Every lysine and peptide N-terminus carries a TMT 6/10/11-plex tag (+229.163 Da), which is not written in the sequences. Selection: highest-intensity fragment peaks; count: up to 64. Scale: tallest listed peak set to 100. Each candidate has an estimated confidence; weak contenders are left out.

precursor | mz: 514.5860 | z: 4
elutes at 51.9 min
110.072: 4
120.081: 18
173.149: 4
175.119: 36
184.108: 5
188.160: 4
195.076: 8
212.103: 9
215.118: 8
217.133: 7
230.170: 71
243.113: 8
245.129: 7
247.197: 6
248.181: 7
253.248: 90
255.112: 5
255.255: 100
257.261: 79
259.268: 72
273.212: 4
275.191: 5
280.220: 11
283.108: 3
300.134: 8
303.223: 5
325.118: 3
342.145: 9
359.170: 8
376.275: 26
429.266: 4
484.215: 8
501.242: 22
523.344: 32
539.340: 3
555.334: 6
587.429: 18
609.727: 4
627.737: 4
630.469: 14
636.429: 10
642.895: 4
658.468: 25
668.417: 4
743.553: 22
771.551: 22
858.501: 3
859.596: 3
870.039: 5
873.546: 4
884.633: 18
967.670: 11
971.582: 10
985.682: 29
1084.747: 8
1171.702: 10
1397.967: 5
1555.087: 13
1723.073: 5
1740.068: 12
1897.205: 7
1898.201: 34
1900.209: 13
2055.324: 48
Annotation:
y1+ +R: 175.119
y4+ +PND: 501.242
y5+ +K: 858.501
y6+ +L: 971.582
y8+ +TV: 1171.702
y9++ +L: 642.895
b1+ +K: 587.429
b2+ +A: 658.468
b3+ +I: 771.551
b4+ +L: 884.633
b5+ +T: 985.682
b6+ +V: 1084.747
b8+ +LK: 1555.087
b11+++ +PND: 627.737
y4-NH3+: 484.215
b5-H2O+: 967.670
a2+: 630.469
a3+: 743.553
prec+: 2055.324
tag ion: 230.170
Peptide call: KAILTVLKPNDR, probability 0.99
PTMs: only the fixed ones | Calculated monoisotopic mass: 2054.3184 Da | Explained intensity: 37% | Cleavages seen: 9 of 11 | Order taken from the database: P9-D11

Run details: Sample: Lathyrus oleraceus subsp. oleraceus. Sample conditions: material: seed protein isolate. Peptides were generated by digestion with trypsin. What were the spectra measured on? Q Exactive.